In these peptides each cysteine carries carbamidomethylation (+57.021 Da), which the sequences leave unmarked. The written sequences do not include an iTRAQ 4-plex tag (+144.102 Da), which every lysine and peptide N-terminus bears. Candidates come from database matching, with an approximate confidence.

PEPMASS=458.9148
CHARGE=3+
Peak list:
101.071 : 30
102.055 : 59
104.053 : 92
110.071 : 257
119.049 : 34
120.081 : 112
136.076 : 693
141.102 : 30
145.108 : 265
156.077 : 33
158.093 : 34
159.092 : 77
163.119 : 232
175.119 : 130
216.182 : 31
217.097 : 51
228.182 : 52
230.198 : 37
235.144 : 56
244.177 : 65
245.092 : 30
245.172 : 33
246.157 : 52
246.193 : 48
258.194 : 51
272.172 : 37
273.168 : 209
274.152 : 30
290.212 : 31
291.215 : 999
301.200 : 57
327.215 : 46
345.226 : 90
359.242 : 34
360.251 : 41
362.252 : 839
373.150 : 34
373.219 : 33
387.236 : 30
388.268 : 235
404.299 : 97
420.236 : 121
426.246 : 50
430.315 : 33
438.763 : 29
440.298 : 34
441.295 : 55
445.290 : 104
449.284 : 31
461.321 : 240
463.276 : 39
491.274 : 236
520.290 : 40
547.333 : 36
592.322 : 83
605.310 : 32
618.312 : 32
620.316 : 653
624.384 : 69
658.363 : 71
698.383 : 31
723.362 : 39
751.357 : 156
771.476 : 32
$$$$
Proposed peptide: QFAEMYVAK, 0.99
Formula: C58[13C]6H99N13[15N]2O16S | Calculated mass: 1373.7257 Da | Precursor error: -2.3 ppm | Matched intensity: 66% | Cleavages seen: 8 of 8 | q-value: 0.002 | Observed mass: 1373.723 Da | Order not fixed by the main ion series: none
Assigned peaks: 291.215 [y1], 362.252 [y2], 461.321 [y3], 624.384 [y4], 273.168 [b1], 420.236 [b2], 491.274 [b3], 620.316 [b4], 751.357 [b5], 345.226 [y2-NH3], 245.172 [a1], 463.276 [a3], 592.322 [a4], 723.362 [a5], 101.071 [imm(Q)], 102.055 [imm(E)], 104.053 [imm(M)], 120.081 [imm(F)], 136.076 [imm(Y)], 145.108 [tag ion]

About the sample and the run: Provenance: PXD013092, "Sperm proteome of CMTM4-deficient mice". Organism: Mus musculus. Experimental condition: material: sperm; itraq mix: Cmtm4 knockout and wild type. Proteins were digested with trypsin. Instrument = Q Exactive.